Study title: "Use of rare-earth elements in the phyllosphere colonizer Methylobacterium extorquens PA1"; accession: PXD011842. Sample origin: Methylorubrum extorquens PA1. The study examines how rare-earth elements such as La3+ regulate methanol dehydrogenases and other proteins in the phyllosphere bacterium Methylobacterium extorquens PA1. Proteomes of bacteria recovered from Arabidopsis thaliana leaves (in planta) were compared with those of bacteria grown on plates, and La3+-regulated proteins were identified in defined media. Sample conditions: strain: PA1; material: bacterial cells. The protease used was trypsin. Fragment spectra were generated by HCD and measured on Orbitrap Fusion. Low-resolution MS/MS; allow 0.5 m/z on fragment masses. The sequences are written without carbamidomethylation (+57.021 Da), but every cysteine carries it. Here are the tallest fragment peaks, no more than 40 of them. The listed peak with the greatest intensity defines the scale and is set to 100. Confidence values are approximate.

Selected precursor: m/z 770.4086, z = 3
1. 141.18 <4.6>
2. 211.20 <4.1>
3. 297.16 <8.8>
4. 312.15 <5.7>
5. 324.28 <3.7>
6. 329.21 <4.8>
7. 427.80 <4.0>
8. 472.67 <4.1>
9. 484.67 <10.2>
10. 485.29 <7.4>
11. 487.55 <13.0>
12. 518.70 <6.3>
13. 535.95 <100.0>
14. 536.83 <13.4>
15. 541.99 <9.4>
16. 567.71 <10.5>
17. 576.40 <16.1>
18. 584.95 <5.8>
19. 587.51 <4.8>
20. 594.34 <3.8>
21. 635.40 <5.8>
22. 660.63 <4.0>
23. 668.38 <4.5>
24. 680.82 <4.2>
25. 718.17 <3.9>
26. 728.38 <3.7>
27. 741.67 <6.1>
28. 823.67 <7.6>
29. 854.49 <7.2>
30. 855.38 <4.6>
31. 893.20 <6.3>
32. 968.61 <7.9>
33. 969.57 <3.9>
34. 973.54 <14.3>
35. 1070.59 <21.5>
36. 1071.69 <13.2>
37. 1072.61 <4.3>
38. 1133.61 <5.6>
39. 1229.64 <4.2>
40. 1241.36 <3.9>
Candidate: [Carbamyl]-KAHFTLLNISAPPAAVAEMER
Conf.: 20%
Other contenders: K[Carbamyl]AHFTLLNISAPPAAVAEMER (confidence 15%); another sequence or form (confidence 65%)
Precursor neutral mass: 2308.204 Da
Peak identities under the best match:
| m/z | ion |
|---|---|
| 635.40 | y5 |
| 973.54 | y9 |
| 487.55 | y9^2+ |
| 1070.59 | y10 |
| 535.95 | y10^2+ |
| 728.38 | y14^2+ |
| 854.49 | b7 |
| 427.80 | b7^2+ |
| 968.61 | b8 |
| 484.67 | b8^2+ |
| 584.95 | b10^2+ |
| 855.38 | b7 isotope |
| 969.57 | b8 isotope |
| 1071.69 | y10 isotope |